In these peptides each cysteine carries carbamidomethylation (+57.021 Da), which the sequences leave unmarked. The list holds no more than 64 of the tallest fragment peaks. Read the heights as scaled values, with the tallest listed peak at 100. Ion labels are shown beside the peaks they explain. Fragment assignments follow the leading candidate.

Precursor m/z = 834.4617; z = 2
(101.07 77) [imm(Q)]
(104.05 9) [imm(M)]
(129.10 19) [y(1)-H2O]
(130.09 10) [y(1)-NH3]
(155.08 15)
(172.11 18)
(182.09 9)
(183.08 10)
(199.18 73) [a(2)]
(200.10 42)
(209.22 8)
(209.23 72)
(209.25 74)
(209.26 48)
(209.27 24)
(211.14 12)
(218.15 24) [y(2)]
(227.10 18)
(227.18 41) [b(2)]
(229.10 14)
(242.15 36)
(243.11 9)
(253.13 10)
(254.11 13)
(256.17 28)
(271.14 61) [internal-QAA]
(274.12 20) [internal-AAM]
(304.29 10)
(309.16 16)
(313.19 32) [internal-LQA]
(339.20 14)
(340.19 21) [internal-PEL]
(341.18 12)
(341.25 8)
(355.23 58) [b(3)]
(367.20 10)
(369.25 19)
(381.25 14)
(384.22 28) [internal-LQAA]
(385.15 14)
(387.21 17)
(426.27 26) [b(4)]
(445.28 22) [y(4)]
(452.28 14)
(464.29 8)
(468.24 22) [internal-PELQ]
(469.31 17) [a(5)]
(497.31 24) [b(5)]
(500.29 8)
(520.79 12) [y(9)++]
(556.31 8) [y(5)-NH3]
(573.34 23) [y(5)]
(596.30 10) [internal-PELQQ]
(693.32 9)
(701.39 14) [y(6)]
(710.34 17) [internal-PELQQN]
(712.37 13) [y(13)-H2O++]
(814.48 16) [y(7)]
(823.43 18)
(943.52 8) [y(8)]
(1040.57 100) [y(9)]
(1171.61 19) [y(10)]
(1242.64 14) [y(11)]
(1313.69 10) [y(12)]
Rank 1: LLQAAMPELQQNIAK
P(correct): 99%
PTMs: none | Formula: C73H126N20O22S | Theoretical neutral mass: 1666.9076 Da | Precursor mass error: +0.7 ppm | Explained intensity: 56% | Bond coverage: 11 of 14 | Precursor neutral mass: 1666.909 Da | Order not shown by the fragments: N12-I13, A14-K15

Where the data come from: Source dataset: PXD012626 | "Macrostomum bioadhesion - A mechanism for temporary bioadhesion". Biological source: Macrostomum lignano. For digestion, trypsin was used. Fragmentation by HCD; spectra measured on Q Exactive.